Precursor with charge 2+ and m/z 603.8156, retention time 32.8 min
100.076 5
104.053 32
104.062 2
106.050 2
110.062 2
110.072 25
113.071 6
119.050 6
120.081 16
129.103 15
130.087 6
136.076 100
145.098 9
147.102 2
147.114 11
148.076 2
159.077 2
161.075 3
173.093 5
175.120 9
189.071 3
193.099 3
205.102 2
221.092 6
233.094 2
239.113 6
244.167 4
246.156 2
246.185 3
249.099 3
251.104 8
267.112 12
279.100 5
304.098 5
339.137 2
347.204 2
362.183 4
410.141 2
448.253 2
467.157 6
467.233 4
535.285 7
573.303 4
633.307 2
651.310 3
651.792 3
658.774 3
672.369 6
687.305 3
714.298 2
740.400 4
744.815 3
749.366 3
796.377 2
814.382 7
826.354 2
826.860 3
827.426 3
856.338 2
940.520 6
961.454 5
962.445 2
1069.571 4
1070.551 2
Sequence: HELSPSYFVK (0.99)
Mass error: +7.1 ppm
Explained intensity: 60%
Protein: Cytochrome c mitochondrial import factor CYC2 (CYC2, P38909)
Position in protein: 58-67
Organism: Saccharomyces cerevisiae
Measured neutral mass: 1205.617 Da
Identified fragments: 110.07 is H immonium, 120.08 is F immonium, 129.10 is y1-H2O, 130.09 is y1-NH3, 136.08 is Y immonium, 147.11 is y1, 233.09 is int SY-H2O, 239.11 is a2, 246.19 is y2, 249.10 is b2-H2O, 251.10 is int SY, 267.11 is b2, 362.18 is b3-H2O, 467.23 is b4, 535.29 is y9 2+, 633.31 is b6-H2O, 651.31 is b6, 740.40 is y6, 796.38 is b7-H2O, 814.38 is b7, 827.43 is y7, 940.52 is y8, 961.45 is b8, 1069.57 is y9

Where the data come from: Sample organism: Saccharomyces cerevisiae. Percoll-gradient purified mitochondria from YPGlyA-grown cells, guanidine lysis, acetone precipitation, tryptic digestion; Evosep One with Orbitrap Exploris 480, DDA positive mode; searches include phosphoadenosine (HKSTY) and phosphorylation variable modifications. The sample: material: mitochondria; genotype: wild type; method: Orbitrap Exploris 480, DDA positive mode. Protein cleavage by trypsin. Fragmentation was done with HCD.